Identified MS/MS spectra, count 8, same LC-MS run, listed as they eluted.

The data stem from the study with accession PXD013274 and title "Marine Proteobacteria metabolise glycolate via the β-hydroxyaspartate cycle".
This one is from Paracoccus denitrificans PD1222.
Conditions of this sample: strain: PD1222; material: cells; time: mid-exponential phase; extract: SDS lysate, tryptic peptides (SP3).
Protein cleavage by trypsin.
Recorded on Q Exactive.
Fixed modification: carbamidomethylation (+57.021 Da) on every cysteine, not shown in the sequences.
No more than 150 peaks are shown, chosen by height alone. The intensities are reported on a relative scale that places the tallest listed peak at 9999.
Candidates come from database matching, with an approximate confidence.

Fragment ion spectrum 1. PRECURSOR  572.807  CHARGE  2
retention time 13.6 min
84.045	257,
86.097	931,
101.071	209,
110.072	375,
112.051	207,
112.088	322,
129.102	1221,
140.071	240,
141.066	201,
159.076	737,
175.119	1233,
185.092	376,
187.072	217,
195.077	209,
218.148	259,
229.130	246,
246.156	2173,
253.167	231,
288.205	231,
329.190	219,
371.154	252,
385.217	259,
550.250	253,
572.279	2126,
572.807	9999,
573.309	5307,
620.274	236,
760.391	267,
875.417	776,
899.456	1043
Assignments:
175.119: y(1)
246.156: y(2)
760.391: y(7)
875.417: y(8)
385.217: b(3)
899.456: b(8)
229.130: y(2)-NH3
253.167: b(2)-NH3
572.807: precursor++
159.076: int GE-CO
187.072: int GE
84.045: imm E-H2O
86.097: imm L/I
101.071: imm Q
112.088: imm R-NH3
573.309: precursor++ 13C
Call: LRDSQLGEAR, fairly high, 90%
Protein match: ATPase associated with various cellular activities, AAA_5 (Pden_0548, A1AZG6)

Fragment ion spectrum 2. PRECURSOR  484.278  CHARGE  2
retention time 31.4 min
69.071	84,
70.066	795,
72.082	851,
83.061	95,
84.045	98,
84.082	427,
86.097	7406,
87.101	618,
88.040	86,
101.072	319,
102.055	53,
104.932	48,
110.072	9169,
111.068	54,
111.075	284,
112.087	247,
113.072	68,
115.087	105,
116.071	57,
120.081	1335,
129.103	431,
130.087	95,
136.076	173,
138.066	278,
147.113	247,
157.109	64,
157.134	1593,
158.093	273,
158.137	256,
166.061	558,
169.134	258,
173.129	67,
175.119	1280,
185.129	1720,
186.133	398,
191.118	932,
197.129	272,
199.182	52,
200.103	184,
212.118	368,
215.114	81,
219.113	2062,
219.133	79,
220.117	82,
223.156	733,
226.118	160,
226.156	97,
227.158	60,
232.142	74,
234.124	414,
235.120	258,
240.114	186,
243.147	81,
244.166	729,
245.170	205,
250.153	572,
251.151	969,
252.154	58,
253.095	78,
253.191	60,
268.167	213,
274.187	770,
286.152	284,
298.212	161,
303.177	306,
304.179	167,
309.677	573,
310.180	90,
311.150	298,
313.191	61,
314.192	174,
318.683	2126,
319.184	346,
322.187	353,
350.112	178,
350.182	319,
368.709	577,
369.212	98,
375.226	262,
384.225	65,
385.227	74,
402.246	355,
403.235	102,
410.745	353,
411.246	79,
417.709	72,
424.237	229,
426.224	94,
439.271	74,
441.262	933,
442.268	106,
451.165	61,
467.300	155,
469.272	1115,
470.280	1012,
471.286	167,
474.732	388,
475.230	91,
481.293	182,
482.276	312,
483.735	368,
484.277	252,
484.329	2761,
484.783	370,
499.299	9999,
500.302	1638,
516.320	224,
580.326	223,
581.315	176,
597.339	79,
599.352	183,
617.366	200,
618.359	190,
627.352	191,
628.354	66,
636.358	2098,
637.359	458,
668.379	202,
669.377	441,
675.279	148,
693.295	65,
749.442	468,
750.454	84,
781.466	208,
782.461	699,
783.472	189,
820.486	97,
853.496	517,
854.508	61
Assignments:
175.119: y(1)
232.142: y(2)
303.177: y(3)
402.246: y(4)
499.299: y(5)
250.153: y(5)++
636.358: y(6)
318.683: y(6)++
749.442: y(7)
375.226: y(7)++
820.486: y(8)
410.745: y(8)++
219.113: b(2)
368.709: b(7)++
157.109: y(1)-H2O
158.093: y(1)-NH3
215.114: y(2)-NH3
286.152: y(3)-NH3
482.276: y(5)-NH3
191.118: a(2)
484.277: precursor++
157.134: int AI-CO
169.134: int PV-CO
185.129: int AI
197.129: int PV
223.156: int IH-CO
235.120: int HP
251.151: int IH
268.167: int PVA
322.187: int AIH
70.066: imm P
72.082: imm V
86.097: imm L/I
110.072: imm H
112.087: imm R-NH3
120.081: imm F
87.101: imm L/I 13C
111.075: imm H 13C
158.137: int AI-CO 13C
186.133: int AI 13C
220.117: b(2) 13C
252.154: int IH 13C
319.184: y(6)++ 13C
369.212: b(7)++ 13C
411.246: y(8)++ 13C
500.302: y(5) 13C
637.359: y(6) 13C
Call: FAIHPVAGR, high, 99%
Protein match: NAD(P) transhydrogenase subunit beta (Pden_4047, A1B9B9)

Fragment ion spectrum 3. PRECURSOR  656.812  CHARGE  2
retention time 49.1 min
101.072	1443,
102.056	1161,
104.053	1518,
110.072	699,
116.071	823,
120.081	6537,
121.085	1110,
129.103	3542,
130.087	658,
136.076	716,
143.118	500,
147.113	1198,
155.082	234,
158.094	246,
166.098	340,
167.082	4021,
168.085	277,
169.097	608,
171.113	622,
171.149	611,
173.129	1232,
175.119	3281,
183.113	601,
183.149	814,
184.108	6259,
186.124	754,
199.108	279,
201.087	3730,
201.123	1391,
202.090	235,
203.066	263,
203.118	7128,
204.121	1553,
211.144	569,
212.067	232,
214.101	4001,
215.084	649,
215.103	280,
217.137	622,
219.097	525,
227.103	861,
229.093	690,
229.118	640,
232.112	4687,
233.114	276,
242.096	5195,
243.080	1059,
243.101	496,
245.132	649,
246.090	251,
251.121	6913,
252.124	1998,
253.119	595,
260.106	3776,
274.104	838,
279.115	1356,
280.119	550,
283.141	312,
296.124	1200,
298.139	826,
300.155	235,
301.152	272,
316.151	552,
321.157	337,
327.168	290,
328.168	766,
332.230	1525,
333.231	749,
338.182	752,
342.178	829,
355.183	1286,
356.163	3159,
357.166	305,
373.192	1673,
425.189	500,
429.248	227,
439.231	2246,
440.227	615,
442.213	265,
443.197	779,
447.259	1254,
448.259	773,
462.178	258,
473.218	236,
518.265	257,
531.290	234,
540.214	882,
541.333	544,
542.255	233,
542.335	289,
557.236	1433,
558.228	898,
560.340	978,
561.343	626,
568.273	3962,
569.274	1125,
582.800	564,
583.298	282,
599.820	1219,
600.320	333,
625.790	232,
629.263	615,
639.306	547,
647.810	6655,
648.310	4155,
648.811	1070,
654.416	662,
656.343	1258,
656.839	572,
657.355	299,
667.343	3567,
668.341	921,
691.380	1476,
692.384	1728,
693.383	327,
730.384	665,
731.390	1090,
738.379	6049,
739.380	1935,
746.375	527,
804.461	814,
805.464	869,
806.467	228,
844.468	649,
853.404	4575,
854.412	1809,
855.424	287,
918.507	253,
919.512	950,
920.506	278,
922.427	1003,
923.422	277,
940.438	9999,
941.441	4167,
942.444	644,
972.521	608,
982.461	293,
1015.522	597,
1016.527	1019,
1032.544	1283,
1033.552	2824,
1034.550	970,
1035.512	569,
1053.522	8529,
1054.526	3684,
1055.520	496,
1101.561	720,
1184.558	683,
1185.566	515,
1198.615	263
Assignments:
175.119: y(1)
338.182: y(2)
439.231: y(3)
568.273: y(4)
667.343: y(5)
738.379: y(6)
853.404: y(7)
940.438: y(8)
1053.522: y(9)
1184.558: y(10)
260.106: b(2)
373.192: b(3)
158.094: y(1)-NH3
321.157: y(2)-NH3
922.427: y(8)-H2O
1035.512: y(9)-H2O
518.265: y(9)-H2O++
242.096: b(2)-H2O
243.080: b(2)-NH3
355.183: b(3)-H2O
356.163: b(3)-NH3
442.213: b(4)-H2O
443.197: b(4)-NH3
557.236: b(5)-H2O
558.228: b(5)-NH3
629.263: b(6)-NH3
101.072: a(1)
232.112: a(2)
647.810: precursor-H2O++
143.118: int AV-CO
171.113: int AV
173.129: int LS-CO
183.113: int LS-H2O
201.123: int LS
203.066: int SD
217.137: int ML-CO
229.118: int VE
245.132: int ML
274.104: int SDA
298.139: int LSD-H2O
300.155: int AVE
316.151: int LSD
102.056: imm E
104.053: imm M
136.076: imm Y
233.114: a(2) 13C
243.101: b(2)-H2O 13C
357.166: b(3)-NH3 13C
569.274: y(4) 13C
648.310: precursor-H2O++ 13C
648.811: precursor-H2O++ 13C2
668.341: y(5) 13C
739.380: y(6) 13C
854.412: y(7) 13C
941.441: y(8) 13C
942.444: y(8) 13C2
1054.526: y(9) 13C
1055.520: y(9) 13C2
1185.566: y(10) 13C
Call: QMLSDAVETYR, high, 99%
Protein match: Peptide chain release factor 2 (prfB, A1B318)
Apparently also in the isolation window: FMNNLMIDGKK [z=2] - y(1) 147.113, b(2) 279.115, y(3) 332.230, y(4) 447.259, y(5) 560.340, y(6) 691.380, y(7) 804.461, y(8) 918.507

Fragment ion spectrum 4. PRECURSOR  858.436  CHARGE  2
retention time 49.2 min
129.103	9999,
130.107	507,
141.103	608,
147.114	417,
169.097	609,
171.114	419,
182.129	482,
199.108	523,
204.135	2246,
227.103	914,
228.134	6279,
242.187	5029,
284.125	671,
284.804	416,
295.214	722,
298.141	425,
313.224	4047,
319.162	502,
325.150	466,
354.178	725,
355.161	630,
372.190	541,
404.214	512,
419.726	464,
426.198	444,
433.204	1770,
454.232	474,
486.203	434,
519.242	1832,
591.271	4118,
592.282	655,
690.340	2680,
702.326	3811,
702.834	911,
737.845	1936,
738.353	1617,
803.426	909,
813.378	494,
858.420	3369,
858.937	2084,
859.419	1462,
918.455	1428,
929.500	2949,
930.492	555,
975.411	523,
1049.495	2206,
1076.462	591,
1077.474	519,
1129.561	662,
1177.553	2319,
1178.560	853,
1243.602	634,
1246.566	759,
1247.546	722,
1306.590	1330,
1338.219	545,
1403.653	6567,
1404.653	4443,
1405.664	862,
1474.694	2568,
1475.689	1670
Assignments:
147.114: y(1)
204.135: y(2)
319.162: y(3)
433.204: y(5)
591.271: y(7)
690.340: y(8)
803.426: y(9)
918.455: y(10)
1049.495: y(11)
1177.553: y(13)
1306.590: y(14)
1403.653: y(15)
702.326: y(15)++
1474.694: y(16)
737.845: y(16)++
242.187: b(2)
313.224: b(3)
129.103: y(1)-H2O
295.214: b(3)-H2O
141.103: int AP-CO
169.097: int AP
199.108: int PE-CO
227.103: int PE
284.125: int PEG
298.141: int APE
355.161: int APEG
486.203: int PEGAM
130.107: y(1)-H2O 13C
702.834: y(15)++ 13C
738.353: y(16)++ 13C
1178.560: y(13) 13C
1404.653: y(15) 13C
1405.664: y(15) 13C2
1475.689: y(16) 13C
Call: IKAPEGAMDIVGTGGDGK, high, 99%
Protein match: Anthranilate phosphoribosyltransferase (trpD, A1B3Y5)

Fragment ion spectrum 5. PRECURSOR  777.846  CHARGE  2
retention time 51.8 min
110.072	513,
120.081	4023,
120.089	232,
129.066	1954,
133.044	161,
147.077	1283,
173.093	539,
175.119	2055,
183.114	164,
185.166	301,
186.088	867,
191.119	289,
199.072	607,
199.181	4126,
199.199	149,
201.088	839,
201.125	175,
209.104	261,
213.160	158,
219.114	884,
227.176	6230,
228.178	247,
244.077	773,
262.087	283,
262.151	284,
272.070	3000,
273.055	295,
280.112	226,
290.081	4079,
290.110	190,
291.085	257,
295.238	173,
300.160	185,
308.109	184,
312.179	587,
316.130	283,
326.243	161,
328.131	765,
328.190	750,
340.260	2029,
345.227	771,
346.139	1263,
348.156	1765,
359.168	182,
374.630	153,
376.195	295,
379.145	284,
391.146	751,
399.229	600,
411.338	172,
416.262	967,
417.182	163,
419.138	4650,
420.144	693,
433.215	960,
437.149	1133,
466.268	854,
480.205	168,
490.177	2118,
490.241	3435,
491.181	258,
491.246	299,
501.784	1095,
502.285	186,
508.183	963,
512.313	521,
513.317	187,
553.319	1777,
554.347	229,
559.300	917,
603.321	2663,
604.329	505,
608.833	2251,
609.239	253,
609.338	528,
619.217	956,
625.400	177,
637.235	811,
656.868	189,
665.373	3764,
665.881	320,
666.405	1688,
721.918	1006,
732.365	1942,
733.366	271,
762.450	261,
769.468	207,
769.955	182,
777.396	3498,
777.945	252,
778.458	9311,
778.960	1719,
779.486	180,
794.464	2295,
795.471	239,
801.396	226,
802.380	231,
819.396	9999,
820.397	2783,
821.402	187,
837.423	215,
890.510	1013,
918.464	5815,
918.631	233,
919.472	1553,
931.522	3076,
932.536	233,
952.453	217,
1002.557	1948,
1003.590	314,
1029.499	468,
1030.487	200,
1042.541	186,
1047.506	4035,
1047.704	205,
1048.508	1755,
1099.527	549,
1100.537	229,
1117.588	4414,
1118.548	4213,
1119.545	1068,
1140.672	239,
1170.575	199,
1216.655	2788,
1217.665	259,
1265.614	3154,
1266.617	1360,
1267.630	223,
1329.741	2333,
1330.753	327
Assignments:
175.119: y(1)
262.151: y(2)
376.195: y(3)
433.215: y(4)
490.241: y(5)
603.321: y(6)
732.365: y(7)
819.396: y(8)
918.464: y(9)
1047.506: y(10)
1118.548: y(11)
1265.614: y(12)
290.081: b(2)
437.149: b(3)
508.183: b(4)
637.235: b(5)
359.168: y(3)-NH3
1029.499: y(10)-H2O
1030.487: y(10)-NH3
272.070: b(2)-H2O
419.138: b(3)-H2O
490.177: b(4)-H2O
619.217: b(5)-H2O
262.087: a(2)
609.239: a(5)
173.093: int AE-CO
191.119: int FA-CO
201.088: int AE
219.114: int FA
280.112: int CF-CO
308.109: int CF
348.156: int FAE
379.145: int CFA
120.081: imm F
133.044: imm C(cam)
291.085: b(2) 13C
420.144: b(3)-H2O 13C
491.181: b(4)-H2O 13C
491.246: y(5) 13C
604.329: y(6) 13C
733.366: y(7) 13C
820.397: y(8) 13C
821.402: y(8) 13C2
919.472: y(9) 13C
1048.508: y(10) 13C
1119.545: y(11) 13C
1266.617: y(12) 13C
1267.630: y(12) 13C2
Call: ECFAEVSELGGNSR, high, 99%
Protein match: 16S rRNA m(2)G 1207 methyltransferase (Pden_1755, A1B2V8)
Apparently also in the isolation window: IIIVDAHQIHAGIR [z=2] - b(2) 227.176, b(3) 340.260, y(3) 345.227, y(4) 416.262, y(5) 553.319, y(6) 666.405, b(7) 762.450, y(7) 794.464, b(8) 890.510, y(8) 931.522, y(9) 1002.557, b(9) 1003.590, y(10) 1117.588, y(11) 1216.655, y(12) 1329.741

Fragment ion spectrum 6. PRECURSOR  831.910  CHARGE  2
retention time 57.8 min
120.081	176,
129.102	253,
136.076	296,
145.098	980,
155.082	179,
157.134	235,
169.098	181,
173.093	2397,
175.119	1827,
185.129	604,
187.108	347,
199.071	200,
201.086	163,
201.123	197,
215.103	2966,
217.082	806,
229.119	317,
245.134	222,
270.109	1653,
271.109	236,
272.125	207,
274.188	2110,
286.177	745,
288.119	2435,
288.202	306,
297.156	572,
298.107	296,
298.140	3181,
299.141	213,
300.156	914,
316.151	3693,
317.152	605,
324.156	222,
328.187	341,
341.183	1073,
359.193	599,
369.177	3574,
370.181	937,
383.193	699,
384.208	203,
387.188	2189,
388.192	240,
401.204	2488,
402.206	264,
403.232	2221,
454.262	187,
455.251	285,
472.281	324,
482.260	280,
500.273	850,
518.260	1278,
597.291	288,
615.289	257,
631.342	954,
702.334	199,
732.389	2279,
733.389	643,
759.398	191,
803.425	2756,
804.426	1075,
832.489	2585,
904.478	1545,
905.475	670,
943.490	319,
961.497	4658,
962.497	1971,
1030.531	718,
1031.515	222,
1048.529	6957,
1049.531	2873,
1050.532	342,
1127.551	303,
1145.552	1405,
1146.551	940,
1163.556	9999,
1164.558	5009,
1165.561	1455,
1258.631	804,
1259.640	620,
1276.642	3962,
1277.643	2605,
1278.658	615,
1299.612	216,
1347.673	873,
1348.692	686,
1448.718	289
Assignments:
175.119: y(1)
274.188: y(2)
403.232: y(3)
518.260: y(4)
631.342: y(5)
732.389: y(6)
803.425: y(7)
904.478: y(8)
961.497: y(9)
1048.529: y(10)
1163.556: y(11)
1276.642: y(12)
1347.673: y(13)
1448.718: y(14)
215.103: b(2)
316.151: b(3)
387.188: b(4)
500.273: b(5)
702.334: b(7)
943.490: y(9)-H2O
1258.631: y(12)-H2O
298.140: b(3)-H2O
369.177: b(4)-H2O
482.260: b(5)-H2O
597.291: b(6)-H2O
1127.551: b(12)-H2O
187.108: a(2)
359.193: a(4)
472.281: a(5)
145.098: int TA-CO
155.082: int TA-H2O
157.134: int AL-CO
173.093: int TA
185.129: int AL
199.071: int DT-H2O
201.123: int LD-CO
217.082: int DT
229.119: int LD
270.109: int DTA-H2O
286.177: int TAL
288.119: int DTA
300.156: int ALD
401.204: int DTAL
271.109: int DTA-H2O 13C
299.141: b(3)-H2O 13C
317.152: b(3) 13C
370.181: b(4)-H2O 13C
388.192: b(4) 13C
402.206: int DTAL 13C
733.389: y(6) 13C
804.426: y(7) 13C
905.475: y(8) 13C
962.497: y(9) 13C
1049.531: y(10) 13C
1050.532: y(10) 13C2
1164.558: y(11) 13C
1165.561: y(11) 13C2
1259.640: y(12)-H2O 13C
1277.643: y(12) 13C
Call: VDTALDSGTATLDEVR, high, 99%
Protein match: Mammalian cell entry related domain protein (Pden_2315, A1B4G2)

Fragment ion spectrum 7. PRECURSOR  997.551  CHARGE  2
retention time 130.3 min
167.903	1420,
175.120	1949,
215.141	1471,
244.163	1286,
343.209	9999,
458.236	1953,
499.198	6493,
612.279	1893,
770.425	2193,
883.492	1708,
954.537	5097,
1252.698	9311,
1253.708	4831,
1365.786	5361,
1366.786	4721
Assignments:
175.120: y(1)
343.209: y(3)
458.236: y(4)
883.492: y(9)
954.537: y(10)
1252.698: y(13)
1365.786: y(14)
499.198: b(5)-NH3
612.279: b(6)-NH3
1253.708: y(13) 13C
1366.786: y(14) 13C
Call: QAMNALLGQLALAAGIDPAR, fairly high, 90%
Protein match: Tyrosine recombinase XerC (xerC, A1B1J0)

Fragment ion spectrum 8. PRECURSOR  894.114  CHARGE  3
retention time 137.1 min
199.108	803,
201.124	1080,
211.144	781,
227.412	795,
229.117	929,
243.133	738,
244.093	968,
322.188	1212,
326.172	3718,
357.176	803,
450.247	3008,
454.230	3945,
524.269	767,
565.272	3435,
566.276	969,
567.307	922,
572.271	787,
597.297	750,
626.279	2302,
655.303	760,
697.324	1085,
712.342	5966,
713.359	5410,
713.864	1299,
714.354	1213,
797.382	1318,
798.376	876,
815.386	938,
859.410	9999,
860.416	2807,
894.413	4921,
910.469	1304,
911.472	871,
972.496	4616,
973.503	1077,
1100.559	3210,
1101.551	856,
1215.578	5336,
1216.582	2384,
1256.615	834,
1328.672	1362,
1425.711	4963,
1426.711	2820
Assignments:
322.188: y(2)
450.247: y(3)
565.272: y(4)
712.342: y(5)
859.410: y(6)
972.496: y(7)
1100.559: y(8)
1215.578: y(9)
1328.672: y(10)
1425.711: y(11)
713.359: y(11)++
572.271: b(6)
815.386: b(9)
626.279: b(7)-NH3
797.382: b(9)-H2O
910.469: b(10)-H2O
199.108: int PT
201.124: int SL
211.144: int PL
229.117: int LD
243.133: int LE
244.093: int DQ
326.172: int PLD
357.176: int LDQ
454.230: int PLDQ
524.269: int PTPLD
566.276: y(4) 13C
713.864: y(11)++ 13C
860.416: y(6) 13C
911.472: b(10)-H2O 13C
973.503: y(7) 13C
1216.582: y(9) 13C
1426.711: y(11) 13C
Call: AGNSLEAATIEPTPLDQLFFDQFR, high, 99%
Protein match: AB hydrolase-1 domain-containing protein (Pden_3235, A1B722)